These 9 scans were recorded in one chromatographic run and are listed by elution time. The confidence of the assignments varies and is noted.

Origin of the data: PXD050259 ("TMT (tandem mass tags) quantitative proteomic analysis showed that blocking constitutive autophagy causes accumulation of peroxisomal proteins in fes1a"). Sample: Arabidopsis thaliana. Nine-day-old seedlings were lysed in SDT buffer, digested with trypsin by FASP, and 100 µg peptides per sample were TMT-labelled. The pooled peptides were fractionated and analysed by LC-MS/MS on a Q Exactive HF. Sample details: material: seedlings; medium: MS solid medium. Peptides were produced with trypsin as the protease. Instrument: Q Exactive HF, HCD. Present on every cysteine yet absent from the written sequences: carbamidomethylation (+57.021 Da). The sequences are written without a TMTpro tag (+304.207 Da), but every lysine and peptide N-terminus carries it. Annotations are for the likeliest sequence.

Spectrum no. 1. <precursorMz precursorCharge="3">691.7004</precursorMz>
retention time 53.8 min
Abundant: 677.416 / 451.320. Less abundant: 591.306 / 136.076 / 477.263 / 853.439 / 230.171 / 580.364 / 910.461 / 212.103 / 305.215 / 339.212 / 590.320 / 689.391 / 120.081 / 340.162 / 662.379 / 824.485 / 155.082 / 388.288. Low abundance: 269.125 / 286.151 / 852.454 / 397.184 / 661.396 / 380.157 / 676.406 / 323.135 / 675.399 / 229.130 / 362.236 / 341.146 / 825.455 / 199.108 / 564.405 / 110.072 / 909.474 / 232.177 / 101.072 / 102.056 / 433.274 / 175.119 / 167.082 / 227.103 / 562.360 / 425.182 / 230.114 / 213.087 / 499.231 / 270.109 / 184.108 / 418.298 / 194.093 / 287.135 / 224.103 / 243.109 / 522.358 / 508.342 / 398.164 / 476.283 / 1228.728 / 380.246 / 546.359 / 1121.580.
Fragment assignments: 101.072 -> imm Q | 102.056 -> imm E | 120.081 -> imm F | 136.076 -> imm Y | 155.082 -> int(GP) | 184.108 -> int(PN-CO) | 199.108 -> int(PE-CO) | 212.103 -> int(PN) | 227.103 -> int(PE) | 243.109 -> int(NQ) | 269.125 -> int(GPN) | 305.215 -> tag ion | 339.212 -> y(3)++ | 340.162 -> int(PNQ) | 362.236 -> b(1) | 397.184 -> int(GPNQ) | 451.320 -> y(1) | 477.263 -> b(2) | 580.364 -> y(2) | 591.306 -> b(3) | 677.416 -> y(3) | 824.485 -> y(4) | 853.439 -> b(5) | 910.461 -> b(6)
Candidate peptides:
- GN[Deamidated]NVYGPNQFPEK (0.45)
- GNNVYGPN[Deamidated]QFPEK (0.30)
- GNNVYGPNQ[Deamidated]FPEK (0.10)
- GNN[Deamidated]VYGPNQFPEK (0.05)

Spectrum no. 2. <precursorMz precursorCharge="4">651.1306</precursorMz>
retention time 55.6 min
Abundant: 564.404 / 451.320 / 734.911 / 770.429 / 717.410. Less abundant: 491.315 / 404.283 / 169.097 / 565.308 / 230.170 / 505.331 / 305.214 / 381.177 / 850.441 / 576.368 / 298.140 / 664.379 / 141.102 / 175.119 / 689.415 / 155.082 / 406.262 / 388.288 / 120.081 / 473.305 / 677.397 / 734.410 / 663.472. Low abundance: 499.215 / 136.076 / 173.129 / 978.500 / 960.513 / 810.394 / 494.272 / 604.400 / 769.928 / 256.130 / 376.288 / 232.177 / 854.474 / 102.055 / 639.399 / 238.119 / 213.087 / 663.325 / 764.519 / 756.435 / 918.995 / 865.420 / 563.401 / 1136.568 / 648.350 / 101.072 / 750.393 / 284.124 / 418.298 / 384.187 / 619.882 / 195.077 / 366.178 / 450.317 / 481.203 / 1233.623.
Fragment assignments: 102.055 -> imm E | 141.102 -> int(AP-CO) | 169.097 -> int(AP) | 284.124 -> int(DAP) | 298.140 -> int(PAE) | 305.214 -> tag ion | 406.262 -> b(1) | 451.320 -> y(1) | 505.331 -> b(2) | 564.404 -> y(2) | 576.368 -> b(5)++ | 604.400 -> b(3) | 619.882 -> b(6)++ | 663.472 -> y(3) | 677.397 -> b(7)++ | 734.911 -> b(8)++ | 750.393 -> int(DKSD) | 764.519 -> y(4) | 770.429 -> b(9)++ | 854.474 -> b(11)++ | 918.995 -> b(12)++ | 960.513 -> b(13)-H2O++
Candidate peptides:
- TVVDKSDDAPAETVLK at M+1 (0.99)
Modifications: only the fixed ones

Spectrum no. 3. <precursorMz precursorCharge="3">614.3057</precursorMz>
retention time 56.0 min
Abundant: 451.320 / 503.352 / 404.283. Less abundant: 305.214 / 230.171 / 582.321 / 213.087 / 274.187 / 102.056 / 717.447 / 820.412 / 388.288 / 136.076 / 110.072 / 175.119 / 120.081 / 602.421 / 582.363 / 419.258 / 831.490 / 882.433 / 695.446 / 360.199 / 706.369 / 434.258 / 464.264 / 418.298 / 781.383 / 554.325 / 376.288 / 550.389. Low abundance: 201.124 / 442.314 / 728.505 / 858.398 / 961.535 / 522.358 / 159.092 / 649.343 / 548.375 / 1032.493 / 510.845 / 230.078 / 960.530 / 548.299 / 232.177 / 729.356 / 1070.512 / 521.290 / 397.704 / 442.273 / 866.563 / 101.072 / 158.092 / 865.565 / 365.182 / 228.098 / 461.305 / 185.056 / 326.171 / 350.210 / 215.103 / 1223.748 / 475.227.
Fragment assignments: 102.056 -> imm E | 120.081 -> imm F | 136.076 -> imm Y | 158.092 -> y(1)-NH3 | 175.119 -> y(1) | 274.187 -> y(2) | 305.214 -> tag ion | 419.258 -> b(2) | 554.325 -> a(3) | 582.321 -> b(3) | 729.356 -> b(4) | 781.383 -> y(7) | 858.398 -> b(5) | 882.433 -> y(8)
Candidate peptides:
- GGYM[Oxidation]EVTGFTSDVR at M+2 (0.99)
Modifications: oxidation on M4

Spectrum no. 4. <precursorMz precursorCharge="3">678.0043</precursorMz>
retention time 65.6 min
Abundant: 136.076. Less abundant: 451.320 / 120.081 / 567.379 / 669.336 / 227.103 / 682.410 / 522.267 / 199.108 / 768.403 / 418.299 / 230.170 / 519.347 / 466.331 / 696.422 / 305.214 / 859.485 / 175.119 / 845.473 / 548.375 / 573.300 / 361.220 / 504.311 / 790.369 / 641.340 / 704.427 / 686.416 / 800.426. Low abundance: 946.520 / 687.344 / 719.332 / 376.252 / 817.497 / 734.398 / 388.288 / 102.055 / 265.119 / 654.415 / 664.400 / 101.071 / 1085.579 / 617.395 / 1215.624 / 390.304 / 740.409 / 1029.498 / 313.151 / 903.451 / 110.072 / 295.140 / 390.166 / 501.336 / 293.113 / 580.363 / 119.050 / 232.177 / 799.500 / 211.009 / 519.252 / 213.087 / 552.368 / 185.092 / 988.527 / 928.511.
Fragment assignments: 120.081 -> imm F | 136.076 -> imm Y | 175.119 -> y(1) | 305.214 -> tag ion | 361.220 -> y(3) | 522.267 -> b(2) | 573.300 -> y(5) | 641.340 -> a(3) | 669.336 -> b(3) | 687.344 -> y(6) | 740.409 -> a(4) | 768.403 -> b(4) | 800.426 -> y(7) | 1029.498 -> y(9)
Candidate peptides:
- GCFVYANDLNPDSVR at M+1 (0.99)
Modifications: only the fixed ones

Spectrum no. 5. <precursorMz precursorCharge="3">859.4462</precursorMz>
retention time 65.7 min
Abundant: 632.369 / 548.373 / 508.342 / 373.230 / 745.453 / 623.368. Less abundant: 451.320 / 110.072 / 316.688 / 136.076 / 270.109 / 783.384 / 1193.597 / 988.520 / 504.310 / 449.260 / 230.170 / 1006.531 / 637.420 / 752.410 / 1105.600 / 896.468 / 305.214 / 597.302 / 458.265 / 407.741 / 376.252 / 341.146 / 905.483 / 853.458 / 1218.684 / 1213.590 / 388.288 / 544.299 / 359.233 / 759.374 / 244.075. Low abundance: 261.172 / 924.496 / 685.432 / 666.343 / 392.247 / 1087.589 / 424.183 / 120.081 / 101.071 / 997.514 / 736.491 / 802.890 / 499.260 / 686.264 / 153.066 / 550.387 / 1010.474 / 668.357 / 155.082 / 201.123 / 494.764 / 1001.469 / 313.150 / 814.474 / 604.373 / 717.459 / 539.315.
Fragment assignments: 101.071 -> imm Q | 110.072 -> imm H | 120.081 -> imm F | 136.076 -> imm Y | 305.214 -> tag ion | 392.247 -> b(1) | 451.320 -> y(1) | 539.315 -> b(2) | 548.373 -> y(2) | 668.357 -> b(3) | 685.432 -> y(3) | 783.384 -> b(4) | 896.468 -> b(5) | 997.514 -> b(6) | 1213.590 -> b(8)
Candidate peptides:
- SFEDITTDYESGQLHPK at M+1 (0.98)
Modifications: only the fixed ones

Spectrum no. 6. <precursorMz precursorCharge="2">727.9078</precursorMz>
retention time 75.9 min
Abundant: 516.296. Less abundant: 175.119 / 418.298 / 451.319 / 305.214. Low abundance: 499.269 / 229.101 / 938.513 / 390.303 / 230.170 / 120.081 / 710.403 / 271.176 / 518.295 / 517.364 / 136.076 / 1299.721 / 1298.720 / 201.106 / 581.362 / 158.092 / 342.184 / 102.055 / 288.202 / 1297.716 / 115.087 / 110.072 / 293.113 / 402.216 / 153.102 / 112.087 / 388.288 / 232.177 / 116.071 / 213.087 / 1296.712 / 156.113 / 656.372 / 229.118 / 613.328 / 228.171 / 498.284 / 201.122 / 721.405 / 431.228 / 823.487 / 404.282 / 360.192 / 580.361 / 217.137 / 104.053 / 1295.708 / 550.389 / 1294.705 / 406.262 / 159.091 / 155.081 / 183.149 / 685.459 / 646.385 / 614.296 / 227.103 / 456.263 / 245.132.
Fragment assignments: 102.055 -> imm E | 104.053 -> imm M | 112.087 -> imm R-NH3 | 136.076 -> imm Y | 158.092 -> y(1)-NH3 | 175.119 -> y(1) | 201.106 -> int(PM-CO) | 201.122 -> int(ID-CO) | 213.087 -> int(DP) | 217.137 -> int(ML-CO) | 229.101 -> int(PM) | 229.118 -> int(ID) | 245.132 -> int(ML) | 271.176 -> y(2)-NH3 | 288.202 -> y(2) | 293.113 -> int(YE) | 305.214 -> tag ion | 342.184 -> int(PML) | 390.303 -> a(1) | 402.216 -> y(3)-NH3 | 418.298 -> b(1) | 498.284 -> y(4)-H2O | 499.269 -> y(4)-NH3 | 516.296 -> y(4) | 581.362 -> b(2) | 614.296 -> y(5)-NH3 | 710.403 -> b(3) | 823.487 -> b(4) | 938.513 -> b(5)
Candidate peptides:
- IYEIDPMLR at M+1 (0.99)
Modifications: only the fixed ones

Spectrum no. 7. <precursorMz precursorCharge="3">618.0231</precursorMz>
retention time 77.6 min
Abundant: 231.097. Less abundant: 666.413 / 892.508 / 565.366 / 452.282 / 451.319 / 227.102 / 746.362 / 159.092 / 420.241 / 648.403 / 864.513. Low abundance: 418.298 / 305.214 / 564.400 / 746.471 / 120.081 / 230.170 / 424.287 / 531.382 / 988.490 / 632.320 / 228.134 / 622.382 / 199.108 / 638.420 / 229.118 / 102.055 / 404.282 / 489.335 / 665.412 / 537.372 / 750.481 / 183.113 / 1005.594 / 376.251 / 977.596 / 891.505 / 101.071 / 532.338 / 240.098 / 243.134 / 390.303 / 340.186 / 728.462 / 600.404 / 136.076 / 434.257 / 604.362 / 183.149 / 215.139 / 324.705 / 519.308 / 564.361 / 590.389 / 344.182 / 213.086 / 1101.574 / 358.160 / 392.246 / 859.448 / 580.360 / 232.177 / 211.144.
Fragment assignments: 102.055 -> imm E | 159.092 -> imm W | 305.214 -> tag ion | 392.246 -> a(1) | 420.241 -> b(1) | 451.319 -> y(1) | 564.400 -> y(2) | 632.320 -> b(3) | 746.362 -> b(4) | 750.481 -> y(3) | 859.448 -> b(5) | 988.490 -> b(6) | 1101.574 -> b(7)
Candidate peptides:
- DPDNLELWLK at M+1 (0.99)
Modifications: only the fixed ones

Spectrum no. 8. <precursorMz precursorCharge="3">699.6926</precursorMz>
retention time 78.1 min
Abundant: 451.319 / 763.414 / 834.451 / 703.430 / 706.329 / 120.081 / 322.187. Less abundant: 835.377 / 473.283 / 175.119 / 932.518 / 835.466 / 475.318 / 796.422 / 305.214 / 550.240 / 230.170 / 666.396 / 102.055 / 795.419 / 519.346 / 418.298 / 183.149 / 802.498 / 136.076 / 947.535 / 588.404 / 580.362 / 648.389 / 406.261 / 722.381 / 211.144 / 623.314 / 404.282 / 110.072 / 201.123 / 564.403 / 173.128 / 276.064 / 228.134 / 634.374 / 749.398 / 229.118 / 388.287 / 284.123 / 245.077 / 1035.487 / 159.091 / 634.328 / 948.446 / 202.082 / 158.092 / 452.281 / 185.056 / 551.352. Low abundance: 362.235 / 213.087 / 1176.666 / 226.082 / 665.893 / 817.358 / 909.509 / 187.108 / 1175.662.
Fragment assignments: 102.055 -> imm E | 158.092 -> y(1)-NH3 | 175.119 -> y(1) | 305.214 -> tag ion | 406.261 -> b(1) | 519.346 -> b(2) | 550.240 -> y(4) | 648.389 -> b(3) | 706.329 -> y(6) | 763.414 -> b(4) | 817.358 -> y(7)-H2O | 834.451 -> b(5) | 835.377 -> y(7) | 947.535 -> b(6) | 948.446 -> y(8) | 1035.487 -> y(9)
Candidate peptides:
- TLEDALNSLEGVTCNR at M+1 (0.98)
Modifications: only the fixed ones

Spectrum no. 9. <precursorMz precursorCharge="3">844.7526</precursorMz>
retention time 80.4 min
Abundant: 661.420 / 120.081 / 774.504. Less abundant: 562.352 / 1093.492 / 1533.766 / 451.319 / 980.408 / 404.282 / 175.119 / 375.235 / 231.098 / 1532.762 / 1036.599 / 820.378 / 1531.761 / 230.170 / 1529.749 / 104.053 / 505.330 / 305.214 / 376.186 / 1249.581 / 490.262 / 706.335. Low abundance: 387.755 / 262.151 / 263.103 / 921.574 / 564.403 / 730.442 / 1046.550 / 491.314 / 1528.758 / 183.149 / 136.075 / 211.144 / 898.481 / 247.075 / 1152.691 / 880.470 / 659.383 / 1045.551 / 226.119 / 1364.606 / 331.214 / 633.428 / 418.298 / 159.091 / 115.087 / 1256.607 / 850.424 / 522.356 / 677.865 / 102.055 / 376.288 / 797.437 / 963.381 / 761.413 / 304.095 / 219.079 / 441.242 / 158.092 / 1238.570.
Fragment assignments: 102.055 -> imm E | 104.053 -> imm M | 120.081 -> imm F | 158.092 -> y(1)-NH3 | 175.119 -> y(1) | 219.079 -> int(DM-CO) | 247.075 -> int(DM) | 262.151 -> y(2) | 263.103 -> int(FD) | 304.095 -> int(MDG) | 305.214 -> tag ion | 375.235 -> y(3) | 376.186 -> int(LFD) | 376.288 -> a(1) | 404.282 -> b(1) | 490.262 -> y(4) | 491.314 -> b(2) | 562.352 -> b(3) | 633.428 -> a(4) | 661.420 -> b(4) | 706.335 -> y(6) | 774.504 -> b(5) | 820.378 -> y(7) | 921.574 -> b(6) | 963.381 -> y(8)-NH3 | 980.408 -> y(8) | 1036.599 -> b(7) | 1093.492 -> y(9) | 1249.581 -> y(11) | 1364.606 -> y(12)
Candidate peptides:
- VSAVLFDMDGVLCNSEDLSR at M+1 (0.99)
Modifications: only the fixed ones